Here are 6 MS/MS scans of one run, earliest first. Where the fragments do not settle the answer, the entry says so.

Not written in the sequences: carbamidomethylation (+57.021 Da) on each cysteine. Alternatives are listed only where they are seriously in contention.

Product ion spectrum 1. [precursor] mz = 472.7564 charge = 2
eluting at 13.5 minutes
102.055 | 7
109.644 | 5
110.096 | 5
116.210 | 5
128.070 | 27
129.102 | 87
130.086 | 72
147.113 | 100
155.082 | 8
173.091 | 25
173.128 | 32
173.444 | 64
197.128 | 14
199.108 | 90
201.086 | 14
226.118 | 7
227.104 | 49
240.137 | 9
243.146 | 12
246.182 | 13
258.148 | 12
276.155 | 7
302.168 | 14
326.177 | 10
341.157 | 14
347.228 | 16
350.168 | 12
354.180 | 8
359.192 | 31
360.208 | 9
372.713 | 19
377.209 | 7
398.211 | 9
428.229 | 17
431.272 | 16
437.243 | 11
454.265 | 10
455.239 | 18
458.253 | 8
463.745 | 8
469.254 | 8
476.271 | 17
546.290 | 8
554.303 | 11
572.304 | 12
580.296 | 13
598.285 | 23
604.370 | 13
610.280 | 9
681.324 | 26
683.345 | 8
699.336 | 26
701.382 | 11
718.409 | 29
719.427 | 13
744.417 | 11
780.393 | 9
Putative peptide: unassigned

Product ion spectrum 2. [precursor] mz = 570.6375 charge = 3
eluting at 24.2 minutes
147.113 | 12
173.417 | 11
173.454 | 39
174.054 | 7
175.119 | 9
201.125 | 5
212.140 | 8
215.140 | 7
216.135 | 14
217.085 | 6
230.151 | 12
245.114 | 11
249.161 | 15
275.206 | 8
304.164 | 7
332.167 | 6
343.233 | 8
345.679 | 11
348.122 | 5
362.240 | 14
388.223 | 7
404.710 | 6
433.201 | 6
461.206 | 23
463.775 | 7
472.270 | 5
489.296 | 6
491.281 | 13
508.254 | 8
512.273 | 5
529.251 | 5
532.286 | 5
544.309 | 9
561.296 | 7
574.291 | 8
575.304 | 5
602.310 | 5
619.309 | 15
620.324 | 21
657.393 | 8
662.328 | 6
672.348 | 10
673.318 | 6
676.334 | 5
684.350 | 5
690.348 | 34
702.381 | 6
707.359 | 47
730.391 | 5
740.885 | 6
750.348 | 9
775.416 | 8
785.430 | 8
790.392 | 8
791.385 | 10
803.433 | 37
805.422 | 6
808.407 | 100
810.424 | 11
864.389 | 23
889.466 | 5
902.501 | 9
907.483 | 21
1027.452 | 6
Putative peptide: TKIEW[+31.9898]LVTSEESKK
Posterior probability: 0.90
Chemical formula: C75H124N18O27
Marked peaks: y1 147.113, internal VT 201.125, b2-H2O 212.140, internal SK 216.135, internal SE 217.085, b2 230.151, y2 275.206, b3 343.233, b5^2+ 345.679, internal EW[+31.9898] 348.122, y3 362.240, y7^2+ 404.710, internal IEW[+31.9898] 461.206, b4 472.270, y4 491.281, internal IEW[+31.9898]L 574.291, y5-H2O 602.310, y5 620.324, b5-H2O 672.348, b5-NH3 673.318, y11^2+ 684.350, b5 690.348, y6 707.359, y12^2+ 740.885, b6-H2O 785.430, y7-H2O 790.392, y7-NH3 791.385, b6 803.433, y7 808.407, y8-H2O 889.466, b7 902.501, y8 907.483

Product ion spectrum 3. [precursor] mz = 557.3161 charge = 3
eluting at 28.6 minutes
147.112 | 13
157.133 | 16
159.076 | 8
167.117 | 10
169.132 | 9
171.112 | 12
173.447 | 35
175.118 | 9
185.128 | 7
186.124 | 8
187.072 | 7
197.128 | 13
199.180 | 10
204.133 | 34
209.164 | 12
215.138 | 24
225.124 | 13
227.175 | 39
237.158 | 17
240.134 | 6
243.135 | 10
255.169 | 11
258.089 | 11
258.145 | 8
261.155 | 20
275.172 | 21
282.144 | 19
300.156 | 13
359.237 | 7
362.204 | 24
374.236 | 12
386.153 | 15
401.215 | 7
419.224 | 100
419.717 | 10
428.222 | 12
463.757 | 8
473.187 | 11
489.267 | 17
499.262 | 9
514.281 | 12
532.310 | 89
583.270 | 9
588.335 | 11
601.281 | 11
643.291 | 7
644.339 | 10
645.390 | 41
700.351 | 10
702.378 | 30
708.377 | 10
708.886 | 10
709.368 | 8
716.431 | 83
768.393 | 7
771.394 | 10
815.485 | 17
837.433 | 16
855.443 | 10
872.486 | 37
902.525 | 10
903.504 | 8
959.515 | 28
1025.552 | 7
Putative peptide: [+42.0106]-LVKPCQSVAILGSAGK
Posterior probability: 0.80
Marked peaks: y1 147.112, internal AI-CO 157.133, internal SA 159.076, internal VA 171.112, internal AI 185.128, y2-H2O 186.124, y2 204.133, a2 227.175, b2-H2O 237.158, b2 255.169, internal PC 258.089, y3-NH3 258.145, y3 275.172, y4 362.204, y5-H2O 401.215, y5 419.224, b7-NH3^2+ 419.717, b7^2+ 428.222, y6 532.310, y13^2+ 644.339, y7 645.390, y14^2+ 708.377, y8 716.431, b6 768.393, y9 815.485, b7-H2O 837.433, b7 855.443, y10 902.525, b9 1025.552

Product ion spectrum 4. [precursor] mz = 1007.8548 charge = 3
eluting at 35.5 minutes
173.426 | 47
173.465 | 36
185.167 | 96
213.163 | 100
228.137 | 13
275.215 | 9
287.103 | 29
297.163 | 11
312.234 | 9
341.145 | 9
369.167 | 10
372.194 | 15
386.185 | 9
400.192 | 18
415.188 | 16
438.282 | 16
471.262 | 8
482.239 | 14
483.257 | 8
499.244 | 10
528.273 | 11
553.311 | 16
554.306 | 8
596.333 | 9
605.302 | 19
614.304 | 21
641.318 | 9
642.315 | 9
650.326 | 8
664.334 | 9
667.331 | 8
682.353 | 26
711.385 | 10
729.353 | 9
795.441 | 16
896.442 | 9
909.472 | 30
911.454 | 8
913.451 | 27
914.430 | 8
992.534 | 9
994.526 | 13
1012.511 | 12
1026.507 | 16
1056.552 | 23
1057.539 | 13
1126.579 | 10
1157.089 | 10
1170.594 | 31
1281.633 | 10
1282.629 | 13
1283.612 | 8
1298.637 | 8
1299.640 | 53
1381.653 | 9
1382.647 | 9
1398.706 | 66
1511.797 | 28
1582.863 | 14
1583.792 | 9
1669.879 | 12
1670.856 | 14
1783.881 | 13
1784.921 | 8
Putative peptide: IVVNGNINGELLN[+0.9840]SAIVENFNIEDYKK via the M+1 peak
Posterior probability: 0.45
Runners-up: IVVN[+0.9840]GNINGELLNSAIVENFNIEDYKK via the M+1 peak (0.20); IVVNGNIN[+0.9840]GELLNSAIVENFNIEDYKK via the M+1 peak (0.20)
Marked peaks, taking the likeliest candidate: a2 185.167, b2 213.163, internal NI 228.137, y2 275.215, b3 312.234, y3 438.282, y4 553.311, y10-H2O^2+ 641.318, y10^2+ 650.326, y5-H2O 664.334, y5 682.353, y6 795.441, y7 909.472, b10-H2O 992.534, y8 1056.552, y9 1170.594, y10-H2O 1281.633, y10-NH3 1282.629, y10 1299.640, y11 1398.706, y12 1511.797, y14 1669.879, y15 1784.921

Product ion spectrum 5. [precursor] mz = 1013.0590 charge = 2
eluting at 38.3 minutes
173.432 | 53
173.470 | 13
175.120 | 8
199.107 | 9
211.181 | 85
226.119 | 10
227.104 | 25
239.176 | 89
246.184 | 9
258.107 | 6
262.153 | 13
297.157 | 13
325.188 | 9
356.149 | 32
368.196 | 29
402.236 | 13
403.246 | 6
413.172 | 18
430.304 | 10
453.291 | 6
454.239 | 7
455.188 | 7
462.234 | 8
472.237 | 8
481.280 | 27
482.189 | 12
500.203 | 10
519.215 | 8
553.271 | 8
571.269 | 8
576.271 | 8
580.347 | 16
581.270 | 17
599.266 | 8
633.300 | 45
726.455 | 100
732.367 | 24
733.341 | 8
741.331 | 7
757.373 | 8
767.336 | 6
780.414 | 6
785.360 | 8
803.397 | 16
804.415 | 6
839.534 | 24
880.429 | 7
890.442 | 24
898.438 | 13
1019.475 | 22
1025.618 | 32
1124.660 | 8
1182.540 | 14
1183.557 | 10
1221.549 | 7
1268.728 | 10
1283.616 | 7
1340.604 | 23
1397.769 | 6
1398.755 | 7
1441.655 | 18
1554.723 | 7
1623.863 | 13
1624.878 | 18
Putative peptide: [+26.0157]-LVYPEEGSVWLPGAAAIVK
Posterior probability: 0.85
Marked peaks: a2 211.181, internal PGA 226.119, b2 239.176, y2 246.184, internal PGAA 297.157, b3 402.236, y4 430.304, b4-H2O 481.280, internal PEEGSV 599.266, y8 726.455, b6 757.373, y9 839.534, y10 1025.618, y13 1268.728, y14 1397.769, y16 1623.863, y16 M+1 1624.878

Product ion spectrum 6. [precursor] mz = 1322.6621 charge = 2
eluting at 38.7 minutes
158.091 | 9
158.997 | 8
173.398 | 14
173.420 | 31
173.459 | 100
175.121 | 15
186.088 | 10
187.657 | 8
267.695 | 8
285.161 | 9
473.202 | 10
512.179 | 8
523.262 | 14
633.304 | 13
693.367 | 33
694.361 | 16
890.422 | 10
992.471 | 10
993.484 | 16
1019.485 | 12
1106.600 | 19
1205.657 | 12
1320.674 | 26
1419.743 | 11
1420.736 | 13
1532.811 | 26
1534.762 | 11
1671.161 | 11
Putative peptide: NAVDELNENILVDVLNAN[+0.9840]GIGGYAR
Posterior probability: 0.85
Chemical formula: C113H182N32O41
Marked peaks: a2 158.091, y1 175.121, b2 186.088, b3 285.161, y5 523.262, y7 693.367, y10 993.484, y12 1205.657, y13 1320.674, y14 1419.743, y14 M+1 1420.736, y15 1532.811

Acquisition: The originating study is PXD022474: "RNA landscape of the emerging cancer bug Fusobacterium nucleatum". Organism of origin: Fusobacterium nucleatum subsp. nucleatum ATCC 23726. The study maps the RNA landscape of Fusobacterium nucleatum and tests the regulatory sRNA FoxI by proteomics. Total protein or outer membrane fractions were analysed from bacteria carrying an empty vector, a FoxI overexpression plasmid, or a plasmid expressing the mutant FoxI-3C, with a gel region of interest analysed. Sample details: strain: ATCC 23726. The proteins had been digested by trypsin. The instrument in this experiment was Orbitrap Fusion; ions were fragmented by HCD.